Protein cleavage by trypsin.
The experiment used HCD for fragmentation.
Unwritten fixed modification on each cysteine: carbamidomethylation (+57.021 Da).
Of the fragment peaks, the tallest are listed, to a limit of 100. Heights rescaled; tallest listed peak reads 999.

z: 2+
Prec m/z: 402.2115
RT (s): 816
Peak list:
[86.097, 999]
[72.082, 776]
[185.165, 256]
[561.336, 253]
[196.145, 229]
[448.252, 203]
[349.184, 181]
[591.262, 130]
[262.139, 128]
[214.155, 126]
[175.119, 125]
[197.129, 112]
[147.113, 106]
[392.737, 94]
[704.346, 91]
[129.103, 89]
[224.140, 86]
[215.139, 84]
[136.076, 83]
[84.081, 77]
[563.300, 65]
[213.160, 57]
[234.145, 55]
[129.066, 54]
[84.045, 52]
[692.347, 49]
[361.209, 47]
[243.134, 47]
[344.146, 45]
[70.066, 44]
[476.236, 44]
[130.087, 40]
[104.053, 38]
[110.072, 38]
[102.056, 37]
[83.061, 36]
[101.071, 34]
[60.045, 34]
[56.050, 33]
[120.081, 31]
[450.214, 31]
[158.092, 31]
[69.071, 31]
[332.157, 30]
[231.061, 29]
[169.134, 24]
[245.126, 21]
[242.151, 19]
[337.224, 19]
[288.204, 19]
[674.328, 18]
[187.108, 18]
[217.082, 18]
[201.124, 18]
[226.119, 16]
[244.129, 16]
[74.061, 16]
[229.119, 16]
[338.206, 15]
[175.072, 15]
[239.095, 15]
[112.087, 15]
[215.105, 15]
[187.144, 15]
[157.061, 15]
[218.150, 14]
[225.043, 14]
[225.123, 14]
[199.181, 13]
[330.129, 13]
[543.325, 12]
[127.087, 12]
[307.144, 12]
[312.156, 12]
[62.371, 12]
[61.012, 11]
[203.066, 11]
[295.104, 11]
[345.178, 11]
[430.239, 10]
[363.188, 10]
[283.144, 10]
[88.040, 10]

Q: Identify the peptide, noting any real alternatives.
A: VLDDVDK
Match probability: 99%
Alternative assignments: nothing close

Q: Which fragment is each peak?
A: immonium V = 72.082 | immonium K-17 = 84.081 | immonium L/I = 86.097 | immonium D = 88.040 | y1-18 = 129.103 | y1-17 = 130.087 | y1 = 147.113 | a2 = 185.165 | internal-DV-28 = 187.108 | internal-LD-28 = 201.124 | internal-DD-28 = 203.066 | b2 = 213.160 | internal-DV = 215.105 | internal-LD = 229.119 | internal-DD = 231.061 | y2-18 = 244.129 | y2 = 262.139 | internal-DDV = 330.129 | internal-LDD = 344.146 | y3 = 361.209 | y4 = 476.236 | y5 = 591.262 | y6 = 704.346

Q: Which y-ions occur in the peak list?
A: y1, y2, y3, y4, y5 and y6.